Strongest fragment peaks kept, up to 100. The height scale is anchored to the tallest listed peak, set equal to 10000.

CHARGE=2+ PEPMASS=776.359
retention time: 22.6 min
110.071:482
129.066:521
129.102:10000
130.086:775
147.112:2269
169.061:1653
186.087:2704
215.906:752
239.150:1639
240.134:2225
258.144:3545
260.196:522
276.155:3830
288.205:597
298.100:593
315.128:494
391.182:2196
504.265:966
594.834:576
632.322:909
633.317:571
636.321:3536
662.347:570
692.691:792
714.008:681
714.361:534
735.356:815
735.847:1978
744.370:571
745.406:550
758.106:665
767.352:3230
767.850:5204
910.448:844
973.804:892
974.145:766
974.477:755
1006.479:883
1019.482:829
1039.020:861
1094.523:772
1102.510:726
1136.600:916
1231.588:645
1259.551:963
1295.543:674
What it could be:
* QKEM[+15.9949]NC[+57.0215]LQLDEK	99%
Calculated monoisotopic mass: 1550.7069 Da; Taxon: Nasonia vitripennis; Precursor neutral mass: 1550.703 Da
Marked peaks: 129.102 y1-H2O, 767.850 precursor-NH3++, 276.155 y2, 258.144 y2-H2O, 767.352 precursor-H2O++, 147.112 y1, 240.134 b2-NH3, 391.182 y3, 239.150 b2-H2O, 504.265 y4, 1259.551 b10-NH3, 632.322 y5, 1019.482 y8, 130.086 y1-NH3, 1102.510 y9-CH4SO, 1295.543 y10, 745.406 y6

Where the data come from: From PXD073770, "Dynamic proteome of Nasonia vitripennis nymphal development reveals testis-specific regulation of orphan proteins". The sample comes from Nasonia vitripennis. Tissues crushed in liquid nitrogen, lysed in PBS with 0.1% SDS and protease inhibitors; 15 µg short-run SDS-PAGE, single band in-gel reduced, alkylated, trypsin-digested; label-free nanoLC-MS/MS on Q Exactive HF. Enzymatic digestion was performed using trypsin. The measurements were made on Q Exactive HF.